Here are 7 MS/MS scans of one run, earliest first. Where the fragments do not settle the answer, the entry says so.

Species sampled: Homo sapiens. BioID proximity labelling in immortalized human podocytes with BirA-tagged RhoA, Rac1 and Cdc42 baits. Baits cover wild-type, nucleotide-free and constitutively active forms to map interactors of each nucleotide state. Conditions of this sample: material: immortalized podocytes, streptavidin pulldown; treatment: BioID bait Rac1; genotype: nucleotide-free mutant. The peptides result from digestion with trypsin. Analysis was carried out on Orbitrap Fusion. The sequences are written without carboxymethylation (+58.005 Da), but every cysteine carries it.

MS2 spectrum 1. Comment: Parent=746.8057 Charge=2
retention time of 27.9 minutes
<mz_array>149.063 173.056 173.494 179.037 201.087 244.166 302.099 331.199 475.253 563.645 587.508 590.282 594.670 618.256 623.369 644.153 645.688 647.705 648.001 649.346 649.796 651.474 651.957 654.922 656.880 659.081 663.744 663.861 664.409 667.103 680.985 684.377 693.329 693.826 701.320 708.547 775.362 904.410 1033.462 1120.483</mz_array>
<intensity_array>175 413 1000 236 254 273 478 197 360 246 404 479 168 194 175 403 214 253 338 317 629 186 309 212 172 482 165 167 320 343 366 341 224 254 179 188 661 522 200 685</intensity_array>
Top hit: GDEASEEGQN[+0.9840]GSSPK, 0.99
Modifications: deamidation on N10; Chemical formula: C57H89N17O30
Peak annotations: 1120.483 (y11); 775.362 (y8); 904.410 (y9); 590.282 (y6); 302.099 (b3); 173.056 (b2); 475.253 (y5); 244.166 (y2); 331.199 (y3); 701.320 (y7-17)

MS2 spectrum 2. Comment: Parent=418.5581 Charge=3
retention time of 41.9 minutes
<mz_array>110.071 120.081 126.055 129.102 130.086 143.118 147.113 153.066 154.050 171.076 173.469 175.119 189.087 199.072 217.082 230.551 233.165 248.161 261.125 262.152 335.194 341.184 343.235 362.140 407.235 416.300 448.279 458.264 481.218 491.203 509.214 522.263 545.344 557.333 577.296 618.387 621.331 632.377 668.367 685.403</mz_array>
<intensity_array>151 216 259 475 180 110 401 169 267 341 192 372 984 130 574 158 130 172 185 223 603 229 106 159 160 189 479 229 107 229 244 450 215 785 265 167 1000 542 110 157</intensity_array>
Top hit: [+27.9949]-HQTNISELKR, 0.80; else something else, 0.20
Peak annotations: 632.377 (y5); 175.119 (y1); 509.214 (b4); 491.203 (b4-18); 545.344 (y4); 416.300 (y3); 110.071 (H immonium); 481.218 (a4)

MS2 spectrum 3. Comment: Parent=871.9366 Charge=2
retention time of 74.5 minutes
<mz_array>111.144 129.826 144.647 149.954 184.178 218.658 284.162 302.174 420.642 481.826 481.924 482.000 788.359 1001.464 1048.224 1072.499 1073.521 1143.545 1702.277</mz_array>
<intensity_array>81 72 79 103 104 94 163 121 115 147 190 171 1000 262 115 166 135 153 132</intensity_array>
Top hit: TSIVQAAAGGVPGGGSNN[+0.9840]GK, 0.70; else TSIVQAAAGGVPGGGSN[+0.9840]NGK, 0.15; else something else, 0.15
The doubt is over which residue is modified.
Peak annotations (best match): 788.359 (y9); 1001.464 (y12); 1072.499 (y13); 284.162 (b3-18); 1143.545 (y14); 302.174 (b3)

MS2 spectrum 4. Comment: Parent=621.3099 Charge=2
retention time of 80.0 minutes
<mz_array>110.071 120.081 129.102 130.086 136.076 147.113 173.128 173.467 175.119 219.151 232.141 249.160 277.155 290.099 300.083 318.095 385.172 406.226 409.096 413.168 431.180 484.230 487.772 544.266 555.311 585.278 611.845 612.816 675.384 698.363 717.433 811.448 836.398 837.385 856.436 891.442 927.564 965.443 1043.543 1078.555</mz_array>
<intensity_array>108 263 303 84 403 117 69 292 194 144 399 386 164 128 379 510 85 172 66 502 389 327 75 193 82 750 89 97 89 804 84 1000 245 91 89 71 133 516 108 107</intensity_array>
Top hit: [+27.9949]-SDSILLTHDGR, 0.85; else something else, 0.15
Modifications: formylation on the N-terminus; Chemical formula: C51H84N16O20
Peak annotations: 811.448 (y7); 698.363 (y6); 585.278 (y5); 318.095 (b3); 413.168 (b4-18); 232.141 (y2); 431.180 (b4); 300.083 (b3-18); 484.230 (y4); 175.119 (y1); 544.266 (b5); 406.226 (y7(2+)); 290.099 (a3); 110.071 (H immonium)

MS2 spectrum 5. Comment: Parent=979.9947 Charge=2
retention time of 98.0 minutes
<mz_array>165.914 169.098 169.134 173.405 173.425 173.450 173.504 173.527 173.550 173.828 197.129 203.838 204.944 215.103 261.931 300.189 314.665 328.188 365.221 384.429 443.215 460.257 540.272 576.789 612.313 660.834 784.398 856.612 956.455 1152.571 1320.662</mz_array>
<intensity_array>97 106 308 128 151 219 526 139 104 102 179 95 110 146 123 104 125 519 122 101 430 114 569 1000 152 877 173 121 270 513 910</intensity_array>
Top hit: [+27.9949]-SVIDPVPAPVGDSHVDGAAK, 0.40; else something else, 0.60
Peak annotations: 576.789 (y12(2+)); 1320.662 (y14); 660.834 (y14(2+)); 540.272 (b5); 328.188 (b3); 1152.571 (y12); 443.215 (b4); 169.134 (internal PV-28); 956.455 (y10); 197.129 (internal PV); 784.398 (y8); 612.313 (y13(2+)); 215.103 (b2); 365.221 (internal PVPA); 169.098 (internal PA); 300.189 (a3)

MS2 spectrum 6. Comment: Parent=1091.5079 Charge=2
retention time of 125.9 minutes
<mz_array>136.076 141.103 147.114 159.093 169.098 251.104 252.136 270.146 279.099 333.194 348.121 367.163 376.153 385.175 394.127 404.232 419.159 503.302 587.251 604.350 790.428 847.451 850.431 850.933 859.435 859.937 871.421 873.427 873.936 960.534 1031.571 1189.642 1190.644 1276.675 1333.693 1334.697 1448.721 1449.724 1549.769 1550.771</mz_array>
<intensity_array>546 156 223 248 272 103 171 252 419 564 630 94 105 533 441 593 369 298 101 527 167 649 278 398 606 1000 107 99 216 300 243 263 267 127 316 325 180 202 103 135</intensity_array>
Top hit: YDS[+27.9949]APATDGSGTALGWTVAWK, 0.50; else YDSAPAT[+27.9949]DGSGTALGWTVAWK, 0.25; else something else, 0.25
The doubt is over which residue is modified.
Peak annotations (best match): 859.937 (y17(2+)+i); 847.451 (y7); 859.435 (y17(2+)); 404.232 (y3); 333.194 (y2); 136.076 (Y immonium); 385.175 (internal PATD); 604.350 (y5); 394.127 (b3); 279.099 (b2); 850.933 (y17-18(2+)+i); 1334.697 (y13+i); 1333.693 (y13); 960.534 (y8); 503.302 (y4); 850.431 (y17-18(2+)); 169.098 (internal AP); 1190.644 (y11+i); 1189.642 (y11); 270.146 (internal PAT); 159.093 (W immonium); 1031.571 (y9); 147.114 (y1); 1449.724 (y14+i); 1448.721 (y14); 252.136 (internal PAT-18); 790.428 (y6); 141.103 (internal AP-28); 1550.771 (y15+i); 1276.675 (y12); 1549.769 (y15); 251.104 (a2)

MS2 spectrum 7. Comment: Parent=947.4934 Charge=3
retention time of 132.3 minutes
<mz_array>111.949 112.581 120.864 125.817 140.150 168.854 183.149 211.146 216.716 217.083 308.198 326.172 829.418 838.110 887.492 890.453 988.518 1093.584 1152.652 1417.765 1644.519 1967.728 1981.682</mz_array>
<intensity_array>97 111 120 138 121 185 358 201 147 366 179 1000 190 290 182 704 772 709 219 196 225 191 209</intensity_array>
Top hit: SELPLDPLPVPTEEGNPLLK[+226.0776]HYR, 0.35; else something else, 0.65
Peak annotations: 326.172 (internal PLD); 988.518 (y15(2+)); 1093.584 (y17(2+)); 890.453 (y13(2+)); 217.083 (b2); 183.149 (internal LP-28); 1152.652 (y7); 211.146 (internal LP); 829.418 (y4); 308.198 (internal PLP)